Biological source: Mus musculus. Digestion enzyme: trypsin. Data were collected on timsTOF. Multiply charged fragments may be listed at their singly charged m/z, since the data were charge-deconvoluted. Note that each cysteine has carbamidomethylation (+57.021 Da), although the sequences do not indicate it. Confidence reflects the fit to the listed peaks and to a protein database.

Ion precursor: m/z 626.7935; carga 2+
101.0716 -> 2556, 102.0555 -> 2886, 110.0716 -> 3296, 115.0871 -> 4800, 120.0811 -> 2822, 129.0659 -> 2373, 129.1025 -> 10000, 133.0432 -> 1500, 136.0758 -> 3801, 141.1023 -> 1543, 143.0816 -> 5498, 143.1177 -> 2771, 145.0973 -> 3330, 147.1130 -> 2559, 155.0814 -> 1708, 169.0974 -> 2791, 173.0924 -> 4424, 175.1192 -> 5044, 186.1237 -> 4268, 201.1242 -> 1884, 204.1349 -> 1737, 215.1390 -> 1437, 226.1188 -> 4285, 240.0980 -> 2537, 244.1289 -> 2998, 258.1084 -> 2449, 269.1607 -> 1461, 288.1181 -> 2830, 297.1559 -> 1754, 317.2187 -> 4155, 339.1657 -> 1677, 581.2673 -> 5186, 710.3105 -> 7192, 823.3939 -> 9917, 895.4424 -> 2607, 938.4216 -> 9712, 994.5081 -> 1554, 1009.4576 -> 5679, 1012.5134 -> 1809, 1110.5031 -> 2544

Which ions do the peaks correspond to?
y1 (175.12), y4 (581.27), y5 (710.31), y6 (823.39), y7 (938.42), y8 (1009.46), y9 (1110.50), b2 (143.08), b3 (244.13), b3-H2O (226.12), b4-H2O (297.16), a2 (115.09), int. AT-CO (145.10), int. AT-H2O (155.08), int. AT (173.09), int. EQ-H2O (240.10), int. EQ (258.11), int. TAD (288.12), Imm-Q (101.07), Imm-E (102.06), Imm-Y (136.08)

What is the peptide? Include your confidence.
  AATADLEQYDR [99%]

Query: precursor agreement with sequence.
The calculated m/z comes out at 626.7938, for an error of -0.6 ppm.